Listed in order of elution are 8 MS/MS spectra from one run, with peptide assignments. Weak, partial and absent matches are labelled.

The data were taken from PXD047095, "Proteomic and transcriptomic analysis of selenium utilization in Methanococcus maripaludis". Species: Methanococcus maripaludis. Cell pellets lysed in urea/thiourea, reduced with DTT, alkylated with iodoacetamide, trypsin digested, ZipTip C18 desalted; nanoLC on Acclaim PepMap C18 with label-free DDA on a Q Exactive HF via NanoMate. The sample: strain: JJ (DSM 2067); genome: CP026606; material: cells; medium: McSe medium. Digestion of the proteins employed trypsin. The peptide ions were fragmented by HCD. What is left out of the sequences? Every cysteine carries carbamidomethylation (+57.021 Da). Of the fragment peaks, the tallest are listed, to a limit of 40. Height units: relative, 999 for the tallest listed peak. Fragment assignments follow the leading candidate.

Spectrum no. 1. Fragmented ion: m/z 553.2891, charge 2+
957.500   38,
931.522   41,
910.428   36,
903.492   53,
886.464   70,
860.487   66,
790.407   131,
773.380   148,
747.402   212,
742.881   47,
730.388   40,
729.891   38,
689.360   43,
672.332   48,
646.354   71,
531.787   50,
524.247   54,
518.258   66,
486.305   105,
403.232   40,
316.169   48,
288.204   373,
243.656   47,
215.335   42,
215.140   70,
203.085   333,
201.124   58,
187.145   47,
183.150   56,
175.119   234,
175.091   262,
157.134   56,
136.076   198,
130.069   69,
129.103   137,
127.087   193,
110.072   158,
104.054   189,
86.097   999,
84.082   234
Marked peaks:
175.119 → y(1)
288.204 → y(2)
403.232 → y(3)
518.258 → y(4)
689.360 → y(5)
790.407 → y(6)
903.492 → y(7)
203.085 → b(2)
316.169 → b(3)
672.332 → y(5)-NH3
773.380 → y(6)-NH3
886.464 → y(7)-NH3
957.500 → y(8)-NH3
175.091 → a(2)
187.145 → internal-IT-CO
215.140 → internal-IT
86.097 → L/I immonium
104.054 → M immonium
Sequences that fit: {"MAITK(carb)DDIR": 0.90}
Explained intensity: 61%
Species: Methanococcus maripaludis

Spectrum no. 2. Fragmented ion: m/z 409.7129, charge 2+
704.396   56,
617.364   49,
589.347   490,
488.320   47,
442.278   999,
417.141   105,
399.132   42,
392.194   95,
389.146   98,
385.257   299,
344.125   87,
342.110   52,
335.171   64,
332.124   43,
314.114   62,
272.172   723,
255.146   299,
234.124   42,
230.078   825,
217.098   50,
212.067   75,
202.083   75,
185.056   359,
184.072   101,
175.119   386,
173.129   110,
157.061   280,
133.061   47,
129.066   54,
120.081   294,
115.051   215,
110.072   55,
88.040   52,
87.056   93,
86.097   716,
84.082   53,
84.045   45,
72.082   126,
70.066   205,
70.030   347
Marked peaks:
175.119 → y(1)
272.172 → y(2)
385.257 → y(3)
442.278 → y(4)
589.347 → y(5)
230.078 → b(2)
255.146 → y(2)-NH3
212.067 → b(2)-H2O
417.141 → b(4)-NH3
87.056 → a(1)
202.083 → a(2)
70.066 → P immonium
86.097 → L/I immonium
120.081 → F immonium
Sequences that fit: {"NN(deam)FGLPR": 0.70, "N(deam)NFGLPR": 0.30}
The peaks do not settle the modification site.

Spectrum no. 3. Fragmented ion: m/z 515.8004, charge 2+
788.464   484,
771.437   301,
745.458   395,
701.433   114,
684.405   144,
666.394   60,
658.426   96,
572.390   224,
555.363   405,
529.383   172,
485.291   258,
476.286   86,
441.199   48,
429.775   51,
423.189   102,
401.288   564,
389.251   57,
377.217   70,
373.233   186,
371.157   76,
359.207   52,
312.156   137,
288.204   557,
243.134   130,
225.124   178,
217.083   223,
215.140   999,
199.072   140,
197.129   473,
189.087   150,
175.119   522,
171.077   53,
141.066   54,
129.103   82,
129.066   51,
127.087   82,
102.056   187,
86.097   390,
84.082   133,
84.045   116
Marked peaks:
175.119 → y(1)
288.204 → y(2)
401.288 → y(3)
572.390 → y(4)
701.433 → y(5)
788.464 → y(6)
243.134 → b(2)
555.363 → y(4)-NH3
684.405 → y(5)-NH3
771.437 → y(6)-NH3
225.124 → b(2)-H2O
312.156 → b(3)-H2O
441.199 → b(4)-H2O
102.056 → a(1)
215.140 → a(2)
189.087 → internal-SE-CO
199.072 → internal-SE-H2O
217.083 → internal-SE
84.045 → E-H2O immonium
86.097 → L/I immonium
Sequences that fit: {"ELSEK(carb)ILR": 0.90}
Explained intensity: 70%
Species: Methanococcus maripaludis

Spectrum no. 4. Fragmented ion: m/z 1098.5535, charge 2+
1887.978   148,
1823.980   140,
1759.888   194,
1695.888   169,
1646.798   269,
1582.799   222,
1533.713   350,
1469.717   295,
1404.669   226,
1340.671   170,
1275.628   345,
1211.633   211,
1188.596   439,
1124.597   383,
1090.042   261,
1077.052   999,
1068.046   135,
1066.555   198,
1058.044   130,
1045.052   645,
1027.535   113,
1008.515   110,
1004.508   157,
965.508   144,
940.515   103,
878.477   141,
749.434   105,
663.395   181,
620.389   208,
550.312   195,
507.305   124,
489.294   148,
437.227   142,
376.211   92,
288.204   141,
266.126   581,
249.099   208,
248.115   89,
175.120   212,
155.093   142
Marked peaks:
175.120 → y(1)
288.204 → y(2)
1004.508 → y(8)
1188.596 → y(10)
1275.628 → y(11)
1404.669 → y(12)
1533.713 → y(13)
1646.798 → y(14)
1759.888 → y(15)
266.126 → b(2)
437.227 → b(3)
550.312 → b(4)
663.395 → b(5)
1008.515 → b(8)
940.515 → y(8)-CH4SO
1124.597 → y(10)-CH4SO
1211.633 → y(11)-CH4SO
1340.671 → y(12)-CH4SO
1469.717 → y(13)-CH4SO
1582.799 → y(14)-CH4SO
1695.888 → y(15)-CH4SO
248.115 → b(2)-H2O
249.099 → b(2)-NH3
1066.555 → precursor-CH4SO^2
1090.042 → precursor-NH3^2
Sequences that fit: {"HQK(carb)LIEESPSPIM(ox)TEELR": 0.90}
Explained intensity: 63%

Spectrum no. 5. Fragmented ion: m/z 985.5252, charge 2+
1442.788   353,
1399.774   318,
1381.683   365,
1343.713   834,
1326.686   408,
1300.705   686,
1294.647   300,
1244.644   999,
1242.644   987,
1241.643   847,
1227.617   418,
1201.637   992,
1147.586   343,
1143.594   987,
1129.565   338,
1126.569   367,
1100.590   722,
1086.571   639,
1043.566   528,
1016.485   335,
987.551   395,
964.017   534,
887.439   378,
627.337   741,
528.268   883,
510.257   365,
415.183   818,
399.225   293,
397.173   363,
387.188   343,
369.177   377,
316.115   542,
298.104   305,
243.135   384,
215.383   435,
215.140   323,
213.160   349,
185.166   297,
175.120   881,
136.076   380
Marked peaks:
175.120 → y(1)
1086.571 → y(9)
1143.594 → y(10)
1244.644 → y(11)
1343.713 → y(12)
1442.788 → y(13)
316.115 → b(3)
415.183 → b(4)
528.268 → b(5)
627.337 → b(6)
1126.569 → y(10)-NH3
1227.617 → y(11)-NH3
1326.686 → y(12)-NH3
298.104 → b(3)-H2O
397.173 → b(4)-H2O
510.257 → b(5)-H2O
387.188 → a(4)
185.166 → internal-VL-CO
213.160 → internal-VL
399.225 → internal-ADVL
Sequences that fit: {"EADVLVVTGPVTGAWEK(carb)R": 0.30}

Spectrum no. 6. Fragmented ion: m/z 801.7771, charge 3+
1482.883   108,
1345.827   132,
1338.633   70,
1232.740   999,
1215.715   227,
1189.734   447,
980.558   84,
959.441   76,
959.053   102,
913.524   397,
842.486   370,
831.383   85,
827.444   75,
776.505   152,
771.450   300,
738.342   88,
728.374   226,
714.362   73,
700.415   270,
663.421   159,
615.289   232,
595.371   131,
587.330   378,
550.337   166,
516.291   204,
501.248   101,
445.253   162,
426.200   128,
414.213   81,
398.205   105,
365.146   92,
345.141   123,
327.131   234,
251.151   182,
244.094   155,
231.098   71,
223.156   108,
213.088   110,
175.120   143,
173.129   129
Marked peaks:
175.120 → y(1)
550.337 → y(4)
663.421 → y(5)
776.505 → y(6)
1232.740 → y(10)
1345.827 → y(11)
1482.883 → y(12)
980.558 → y(16)^2
244.094 → b(3)
345.141 → b(4)
1215.715 → y(10)-NH3
327.131 → b(4)-H2O
426.200 → b(5)-H2O
1338.633 → b(13)-NH3
365.146 → internal-NSY
414.213 → internal-YIH
501.248 → internal-SYIH
Sequences that fit: {"GGETVNSYIHIPSTK(carb)LLYVLR": 0.70}

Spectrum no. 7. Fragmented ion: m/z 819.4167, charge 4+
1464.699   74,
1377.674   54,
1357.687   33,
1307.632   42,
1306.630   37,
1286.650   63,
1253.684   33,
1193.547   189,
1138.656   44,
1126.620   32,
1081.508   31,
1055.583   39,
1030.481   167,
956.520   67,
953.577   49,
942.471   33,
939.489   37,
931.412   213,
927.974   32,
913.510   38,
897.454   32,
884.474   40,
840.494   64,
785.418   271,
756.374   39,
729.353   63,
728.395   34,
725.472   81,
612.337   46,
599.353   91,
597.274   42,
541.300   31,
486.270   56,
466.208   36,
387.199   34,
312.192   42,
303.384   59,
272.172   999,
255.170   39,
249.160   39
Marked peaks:
272.172 → y(2)
387.199 → y(3)
486.270 → y(4)
599.353 → y(5)
728.395 → y(6)
785.418 → y(7)
956.520 → y(8)
1055.583 → y(9)
1126.620 → y(10)
1286.650 → y(11)
1357.687 → y(12)
729.353 → b(7)
931.412 → b(9)
466.208 → b(9)^2
1030.481 → b(10)
1193.547 → b(11)
597.274 → b(11)^2
1306.630 → b(12)
1377.674 → b(13)
1464.699 → b(14)
939.489 → y(8)-NH3
897.454 → y(17)-NH3^2
312.192 → internal-PIT
1307.632 → b(12) 13C
Sequences that fit: {"GREGSLESDVYLASPITAAACAVK(carb)GEIVDPR": 0.90}
Explained intensity: 80%

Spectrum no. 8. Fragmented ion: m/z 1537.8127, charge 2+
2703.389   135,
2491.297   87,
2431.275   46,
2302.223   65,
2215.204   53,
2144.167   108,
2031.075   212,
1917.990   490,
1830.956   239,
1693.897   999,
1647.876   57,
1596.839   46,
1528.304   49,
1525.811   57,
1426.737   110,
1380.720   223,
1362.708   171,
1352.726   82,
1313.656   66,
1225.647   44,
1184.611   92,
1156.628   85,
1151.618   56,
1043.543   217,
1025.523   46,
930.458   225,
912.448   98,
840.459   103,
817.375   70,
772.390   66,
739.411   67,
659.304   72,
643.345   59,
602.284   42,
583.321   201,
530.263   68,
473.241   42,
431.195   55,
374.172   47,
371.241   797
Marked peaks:
371.241 → y(3)
583.321 → y(5)
739.411 → y(7)
840.459 → y(8)
1184.611 → y(11)
1313.656 → y(12)
1426.737 → y(13)
1525.811 → y(14)
1596.839 → y(15)
1693.897 → y(16)
1830.956 → y(17)
1917.990 → y(18)
2031.075 → y(19)
2144.167 → y(20)
2215.204 → y(21)
2302.223 → y(22)
1151.618 → y(22)^2
2431.275 → y(23)
643.345 → b(6)
772.390 → b(7)
930.458 → b(9)
1043.543 → b(10)
1156.628 → b(11)
1380.720 → b(13)
1647.876 → b(16)
1025.523 → b(19)^2
2491.297 → b(24)
2703.389 → b(26)
912.448 → b(9)-H2O
1225.647 → b(12)-H2O
1362.708 → b(13)-H2O
1352.726 → a(13)
1528.304 → precursor-H2O^2
374.172 → internal-PFE
431.195 → internal-GPFE
473.241 → internal-PFEV
602.284 → internal-PFEVE
Sequences that fit: {"IGPFEVESALISHPAVLECAITGVPDPVR picked at isotope +1": 0.99}
Explained intensity: 96%